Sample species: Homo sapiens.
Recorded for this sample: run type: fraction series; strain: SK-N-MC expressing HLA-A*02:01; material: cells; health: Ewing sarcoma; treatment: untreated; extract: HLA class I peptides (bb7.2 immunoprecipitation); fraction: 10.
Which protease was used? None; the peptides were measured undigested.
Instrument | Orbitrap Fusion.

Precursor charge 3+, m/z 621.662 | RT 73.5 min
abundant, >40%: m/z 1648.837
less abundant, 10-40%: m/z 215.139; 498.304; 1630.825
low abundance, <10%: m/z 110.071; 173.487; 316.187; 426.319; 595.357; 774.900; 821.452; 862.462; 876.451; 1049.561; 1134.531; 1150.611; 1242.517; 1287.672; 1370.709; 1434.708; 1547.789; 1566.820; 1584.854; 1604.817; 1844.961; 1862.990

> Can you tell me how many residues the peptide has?
It contains 16 residues.

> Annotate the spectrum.
imm(H) at 110.071; y2 at 215.139; y3 at 316.187; b4 at 498.304; b5 at 595.357; b7 at 821.452; b9 at 1049.561; b10 at 1150.611; b11 at 1287.672; b12-CH4SO at 1370.709; b12 at 1434.708; b13 at 1547.789; b14-H2O at 1630.825; b14 at 1648.837

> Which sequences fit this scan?
RLIDPPELDTHM(+15.99)LTPV
Chance of being right: 99%

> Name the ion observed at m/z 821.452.
m/z 821.452 is assigned as b7, that is, the first 7 residues (RLIDPPE), charge 1+.